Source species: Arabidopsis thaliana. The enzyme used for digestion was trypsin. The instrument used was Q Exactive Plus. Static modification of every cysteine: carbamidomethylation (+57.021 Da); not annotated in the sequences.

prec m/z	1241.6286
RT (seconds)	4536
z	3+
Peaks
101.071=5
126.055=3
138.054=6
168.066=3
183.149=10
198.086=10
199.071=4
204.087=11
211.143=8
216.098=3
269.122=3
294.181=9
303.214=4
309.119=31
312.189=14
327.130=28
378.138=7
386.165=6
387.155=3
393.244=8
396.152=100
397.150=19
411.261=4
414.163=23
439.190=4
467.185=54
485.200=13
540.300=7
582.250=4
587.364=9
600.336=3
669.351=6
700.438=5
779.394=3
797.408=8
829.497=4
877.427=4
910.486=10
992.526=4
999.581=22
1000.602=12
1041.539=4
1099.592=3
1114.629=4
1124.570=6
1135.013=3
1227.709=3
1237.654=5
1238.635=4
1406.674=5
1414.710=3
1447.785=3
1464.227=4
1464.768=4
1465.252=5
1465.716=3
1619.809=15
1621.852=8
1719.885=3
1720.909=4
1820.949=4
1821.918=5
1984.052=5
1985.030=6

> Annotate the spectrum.
b4-H2O at 396.152, b5-H2O at 467.185, b3-H2O at 309.119, b3 at 327.130, b4 at 414.163, y9 at 999.581, y29++ at 1619.809, PLT internal at 312.189, b5 at 485.200, PL-CO internal at 183.149, SQ-H2O internal at 198.086, y5 at 587.364, y5++ at 294.181, PL internal at 211.143, PLTVE internal at 540.300, a4 at 386.165, y6 at 700.438, imm. Q at 101.071, y18 at 1984.052, PLTV internal at 411.261, y7 at 829.497, y10 at 1114.629, b6 at 582.250, y18++ at 992.526, y26++ at 1464.227, b2 at 199.071, y2 at 303.214, y17 at 1820.949, b9-H2O at 877.427, y11 at 1227.709, SQ internal at 216.098, y20++ at 1099.592, y16 at 1719.885, y13 at 1447.785, y25++ at 1414.710

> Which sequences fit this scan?
(pyro)-QSQSAPLTVEEQIMTIYTGTNGYLDGLEIGQVRK [high, 99%]

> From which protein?
ATP synthase subunit alpha, chloroplastic (atpA, P56757), residues 423 to 456.

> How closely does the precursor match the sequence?
Expected m/z 1241.6242; deviation +3.5 ppm.

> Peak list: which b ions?
b2, b3, b4, b5 and b6.

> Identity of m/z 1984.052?
m/z 1984.052 is y18: the last 18 residues (YTGTNGYLDGLEIGQVRK), charge 1+.